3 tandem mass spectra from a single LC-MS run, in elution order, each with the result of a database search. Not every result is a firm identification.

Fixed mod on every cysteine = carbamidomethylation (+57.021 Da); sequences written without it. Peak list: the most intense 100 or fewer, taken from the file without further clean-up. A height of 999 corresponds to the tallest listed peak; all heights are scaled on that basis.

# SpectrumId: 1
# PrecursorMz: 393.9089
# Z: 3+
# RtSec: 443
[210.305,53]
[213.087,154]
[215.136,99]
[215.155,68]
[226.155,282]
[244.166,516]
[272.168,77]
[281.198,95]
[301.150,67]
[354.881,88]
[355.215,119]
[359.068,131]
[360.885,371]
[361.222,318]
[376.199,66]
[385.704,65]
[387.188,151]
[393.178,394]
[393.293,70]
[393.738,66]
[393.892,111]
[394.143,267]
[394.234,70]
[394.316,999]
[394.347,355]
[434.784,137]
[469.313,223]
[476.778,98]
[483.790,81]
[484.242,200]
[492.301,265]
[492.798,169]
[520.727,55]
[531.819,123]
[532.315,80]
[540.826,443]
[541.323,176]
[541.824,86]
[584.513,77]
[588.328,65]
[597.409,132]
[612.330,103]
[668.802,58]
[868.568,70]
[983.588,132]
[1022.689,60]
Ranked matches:
#1 VPDAK(lac)KPKPK 70%
#2 anything else 30%
Peak assignments: internal-PD at 213.087 | y2-H2O at 226.155 | y2 at 244.166 | y9+++ at 360.885 | y9+++ isotope at 361.222 | internal-DAK(lac) at 387.188 | y7++ at 434.784 | y4 at 469.313 | y8-NH3++ at 483.790 | internal-PDAK(lac) at 484.242 | y8++ at 492.301 | y8++ isotope at 492.798 | y9-H2O++ at 531.819 | y9++ at 540.826 | y9++ isotope at 541.323 | y9++ 2nd isotope at 541.824 | y5 at 597.409 | y7 at 868.568 | y8 at 983.588

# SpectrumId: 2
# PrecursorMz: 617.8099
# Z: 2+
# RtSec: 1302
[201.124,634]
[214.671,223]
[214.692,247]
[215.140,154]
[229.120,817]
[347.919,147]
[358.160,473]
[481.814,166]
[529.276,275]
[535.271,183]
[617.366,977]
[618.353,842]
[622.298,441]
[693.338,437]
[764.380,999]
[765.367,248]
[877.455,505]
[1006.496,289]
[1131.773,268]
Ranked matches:
#1 VEEIAASK(lac)CR 75%
#2 anything else 25%
Peak assignments: a2 at 201.124 | b2 at 229.120 | b3 at 358.160 | y3 at 535.271 | y4 at 622.298 | y5 at 693.338 | y6 at 764.380 | y7 at 877.455 | y8 at 1006.496

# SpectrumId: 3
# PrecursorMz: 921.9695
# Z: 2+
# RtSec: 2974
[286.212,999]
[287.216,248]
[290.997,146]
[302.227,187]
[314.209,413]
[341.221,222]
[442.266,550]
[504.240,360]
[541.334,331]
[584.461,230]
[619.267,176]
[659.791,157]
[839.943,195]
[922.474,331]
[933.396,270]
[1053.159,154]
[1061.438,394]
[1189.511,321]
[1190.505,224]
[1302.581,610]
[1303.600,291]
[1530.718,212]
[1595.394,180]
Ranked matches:
#1 K(lac)IQVLQQQADDAEER 75%
#2 anything else 25%
Peak assignments: a2 at 286.212 | a2 isotope at 287.216 | b2 at 314.209 | internal-IQV at 341.221 | b3 at 442.266 | y4 at 504.240 | b4 at 541.334 | y5 at 619.267 | y8 at 933.396 | y9 at 1061.438 | y10 at 1189.511 | y10 isotope at 1190.505 | y11 at 1302.581

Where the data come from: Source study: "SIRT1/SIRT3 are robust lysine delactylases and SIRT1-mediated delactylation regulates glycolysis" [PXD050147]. Organism of origin: Homo sapiens. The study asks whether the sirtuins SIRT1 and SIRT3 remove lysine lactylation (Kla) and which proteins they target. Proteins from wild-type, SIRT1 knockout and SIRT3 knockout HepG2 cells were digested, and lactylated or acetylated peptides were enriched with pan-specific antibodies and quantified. Experimental condition: strain: HepG2; material: cells; health: hepatoblastoma; genotype: SIRT1 knockout; extract: lysine lactylation peptide enrichment (pan anti-Kla). Cleavage enzyme: trypsin. Instrument = Q Exactive HF; fragmentation = HCD.